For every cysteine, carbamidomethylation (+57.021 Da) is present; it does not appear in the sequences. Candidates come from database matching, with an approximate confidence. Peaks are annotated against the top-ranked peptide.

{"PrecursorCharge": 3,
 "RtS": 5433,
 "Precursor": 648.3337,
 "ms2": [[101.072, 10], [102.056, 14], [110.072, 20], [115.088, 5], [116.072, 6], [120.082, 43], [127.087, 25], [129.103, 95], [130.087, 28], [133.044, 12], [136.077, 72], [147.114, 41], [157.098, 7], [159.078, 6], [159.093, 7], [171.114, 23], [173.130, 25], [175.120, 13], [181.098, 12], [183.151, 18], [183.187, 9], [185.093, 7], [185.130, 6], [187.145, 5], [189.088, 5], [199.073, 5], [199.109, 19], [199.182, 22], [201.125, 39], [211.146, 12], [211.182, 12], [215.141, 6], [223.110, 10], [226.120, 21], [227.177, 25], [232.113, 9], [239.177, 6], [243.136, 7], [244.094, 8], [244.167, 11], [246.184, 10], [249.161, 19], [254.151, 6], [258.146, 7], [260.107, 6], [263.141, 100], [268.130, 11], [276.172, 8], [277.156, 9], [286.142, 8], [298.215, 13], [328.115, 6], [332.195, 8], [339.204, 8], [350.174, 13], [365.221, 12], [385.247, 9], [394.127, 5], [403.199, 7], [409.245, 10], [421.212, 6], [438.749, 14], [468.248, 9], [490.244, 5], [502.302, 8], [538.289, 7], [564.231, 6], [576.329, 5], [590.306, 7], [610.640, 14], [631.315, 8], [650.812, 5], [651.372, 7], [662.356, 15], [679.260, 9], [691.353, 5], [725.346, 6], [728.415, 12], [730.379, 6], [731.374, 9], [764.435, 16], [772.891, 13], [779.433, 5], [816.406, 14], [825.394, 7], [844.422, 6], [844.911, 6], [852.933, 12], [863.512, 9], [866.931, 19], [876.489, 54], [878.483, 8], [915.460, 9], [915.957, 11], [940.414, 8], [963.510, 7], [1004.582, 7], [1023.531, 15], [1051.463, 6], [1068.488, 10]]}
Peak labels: 147.114 y1 +K | 246.184 y2 +V | 409.245 y3 +Y | 538.289 y4 +E | 651.372 y5 +I | 779.433 y6 +Q | 876.489 y7 +P | 438.749 y7²⁺ | 1004.582 y8 +K | 576.329 y9²⁺ +F | 691.353 y11²⁺ +DD | 772.891 y12²⁺ +Y | 816.406 y13²⁺ +S | 866.931 y14²⁺ +T | 915.460 y15²⁺ +P | 610.640 y15³⁺ | 211.146 b2 +IP | 129.103 y1-H2O | 130.087 y1-NH3 | 183.151 a2 | 268.130 int PTS-H2O | 286.142 int PTS | 339.204 int PQI | 394.127 int YDD | 468.248 int PQIE | 564.231 int PTSYD | 631.315 int PQIEY | 679.260 int PTSYDD | 730.379 int PQIEYV | 101.072 immonium Q | 102.056 immonium E | 120.082 immonium F | 136.077 immonium Y | 915.957 y15²⁺ 13C
Matches:
1. IPTSYDDFKPQIEYVK: near certain
Molecular formula: C91H135N19O28
Calculated mass: 1941.9724 Da
Error: +3.5 ppm
Matched intensity: 43%
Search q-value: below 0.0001
Protein: Snl1p (SNL1, Q59NB3)
Protein positions: 33-48

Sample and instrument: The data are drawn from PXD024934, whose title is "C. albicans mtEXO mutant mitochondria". Source organism: Candida albicans. Sample conditions: material: isolated mitochondria; extract: FASP trypsin digest. The sample was digested using trypsin. The fragmentation method was HCD, and the measurements were made on LTQ Orbitrap Elite.